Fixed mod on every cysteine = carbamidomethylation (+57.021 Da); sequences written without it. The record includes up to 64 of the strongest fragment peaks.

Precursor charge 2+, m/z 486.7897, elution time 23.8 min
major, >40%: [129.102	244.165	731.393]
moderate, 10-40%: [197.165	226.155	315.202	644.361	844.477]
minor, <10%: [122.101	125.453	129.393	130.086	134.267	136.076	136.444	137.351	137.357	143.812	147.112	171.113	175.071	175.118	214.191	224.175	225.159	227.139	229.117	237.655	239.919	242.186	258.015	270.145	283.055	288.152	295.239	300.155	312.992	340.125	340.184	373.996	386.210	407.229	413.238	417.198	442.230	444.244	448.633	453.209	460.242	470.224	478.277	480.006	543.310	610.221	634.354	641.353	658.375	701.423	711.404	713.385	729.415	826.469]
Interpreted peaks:
* 147.11 = y1
* 244.17 = y2
* 315.20 = y3
* 444.24 = y4
* 543.31 = y5
* 644.36 = y6
* 731.39 = y7
* 844.48 = y8
* 242.19 = b2
* 658.38 = b6
* 729.42 = b7
* 826.47 = b8
* 129.10 = y1-H2O
* 130.09 = y1-NH3
* 226.16 = y2-H2O
* 227.14 = y2-NH3
* 713.39 = y7-H2O
* 224.18 = b2-H2O
* 225.16 = b2-NH3
* 413.24 = b4-NH3
* 641.35 = b6-NH3
* 711.40 = b7-H2O
* 214.19 = a2
* 701.42 = a7
* 478.28 = p-NH3 2+
* 229.12 = int. VE
* 270.15 = int. STV-H2O
* 288.15 = int. STV
* 300.16 = int. VEA
* 417.20 = int. STVE
Top hit: KISTVEAPK, firm, 99%
Mass error: -0.3 ppm
Explained intensity: 81%
Order not shown by the fragments: none

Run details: The proteins had been digested by trypsin. Acquisition instrument: Orbitrap Fusion.